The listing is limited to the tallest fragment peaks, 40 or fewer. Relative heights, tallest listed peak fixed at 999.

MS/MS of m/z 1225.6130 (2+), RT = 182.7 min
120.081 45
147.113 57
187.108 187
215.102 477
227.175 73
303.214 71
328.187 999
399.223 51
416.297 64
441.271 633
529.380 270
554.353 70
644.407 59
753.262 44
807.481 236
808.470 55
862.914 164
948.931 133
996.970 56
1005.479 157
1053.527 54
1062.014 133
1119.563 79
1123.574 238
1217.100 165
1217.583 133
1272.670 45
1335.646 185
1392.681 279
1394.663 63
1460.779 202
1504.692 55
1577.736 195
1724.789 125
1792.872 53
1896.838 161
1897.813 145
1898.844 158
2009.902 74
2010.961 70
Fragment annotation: {"147.113": "y1", "303.214": "y2", "416.297": "y3", "529.380": "y4", "644.407": "y5", "807.481": "y6", "1123.574": "y9", "1335.646": "y11", "1392.681": "y12", "1577.736": "y14", "862.914": "y15^2", "948.931": "y17^2", "1005.479": "y18^2", "1062.014": "y19^2", "215.102": "b2", "328.187": "b3", "441.271": "b4", "554.353": "b5", "996.970": "y18-NH3^2", "187.108": "a2", "1217.100": "prec-NH3^2", "227.175": "int II", "399.223": "int ILGD", "120.081": "imm(F)"}
Leading candidate: DVIILGDFGQGPDSNDYDILRK (0.99)
Modified residues: none | Cleavages seen: 15 of 21 | Protein match: Endonuclease/exonuclease/phosphatase family domain-containing protein 1 (EEPD1, Q7L9B9) | Position in protein: 442-463 | Organism: Homo sapiens | Neutral mass: 2449.211 Da | Order not fixed by the main ion series: D1-V2, G6-D7, G9-Q10, P12-D13, S14-D16

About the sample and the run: The specimen is from Homo sapiens. The sample: method: Q Exactive, LC-MS/MS. Digestion of the proteins employed trypsin. For these spectra the fragmentation method was HCD.